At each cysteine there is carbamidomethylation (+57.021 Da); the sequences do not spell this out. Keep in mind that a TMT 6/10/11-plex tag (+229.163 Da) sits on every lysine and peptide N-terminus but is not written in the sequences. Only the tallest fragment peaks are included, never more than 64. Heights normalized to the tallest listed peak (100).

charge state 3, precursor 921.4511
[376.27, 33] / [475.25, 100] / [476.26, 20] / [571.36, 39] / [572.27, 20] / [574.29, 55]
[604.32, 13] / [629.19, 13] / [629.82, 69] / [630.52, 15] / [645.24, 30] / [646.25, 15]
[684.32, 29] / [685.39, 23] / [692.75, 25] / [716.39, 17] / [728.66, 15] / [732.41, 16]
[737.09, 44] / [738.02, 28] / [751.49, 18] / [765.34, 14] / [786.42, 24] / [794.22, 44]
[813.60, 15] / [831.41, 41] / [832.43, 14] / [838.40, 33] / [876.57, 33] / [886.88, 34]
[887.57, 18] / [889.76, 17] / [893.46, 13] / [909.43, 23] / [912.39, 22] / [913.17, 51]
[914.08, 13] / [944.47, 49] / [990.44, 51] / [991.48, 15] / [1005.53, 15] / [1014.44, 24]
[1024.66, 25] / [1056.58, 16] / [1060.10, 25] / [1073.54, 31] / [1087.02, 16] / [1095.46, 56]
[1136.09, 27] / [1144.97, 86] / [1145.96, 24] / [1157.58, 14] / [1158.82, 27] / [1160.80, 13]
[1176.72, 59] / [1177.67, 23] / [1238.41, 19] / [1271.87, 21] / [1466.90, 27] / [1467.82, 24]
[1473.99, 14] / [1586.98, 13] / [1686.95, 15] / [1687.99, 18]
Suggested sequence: STNEAVLENASGALWNCAAVGENR
How sure: 99%
Mods: only the fixed ones; Intensity explained: 43%; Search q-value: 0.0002; Protein match: Vacuolar protein 8 (PAPYR_4553, A0ABQ8UMI9); Position in protein: 509-532; Taxon: Paratrimastix pyriformis; Measured neutral mass: 2761.331 Da
Labelled peaks:
mz,ion
475.25,y4
476.26,y4 iso1
574.29,y5
645.24,y6
646.25,y6 iso1
716.39,y7
732.41,b5
737.09,b13++
794.22,b14++
831.41,b6
832.43,b6 iso1
876.57,y8
886.88,b15++
944.47,b7
990.44,y9
991.48,y9 iso1
1056.58,b8-NH3
1073.54,b8
1095.46,b19++
1144.97,b20++

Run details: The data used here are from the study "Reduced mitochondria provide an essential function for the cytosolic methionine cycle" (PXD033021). Taxonomy: Paratrimastix pyriformis. Sample details: material: cells; tmt channels: differential centrifugation subcellular fractions (LOPIT). enzyme=trypsin. The instrument in this experiment was Orbitrap Fusion; ions were fragmented by CID. Expect fragment mass errors of up to 0.5 m/z.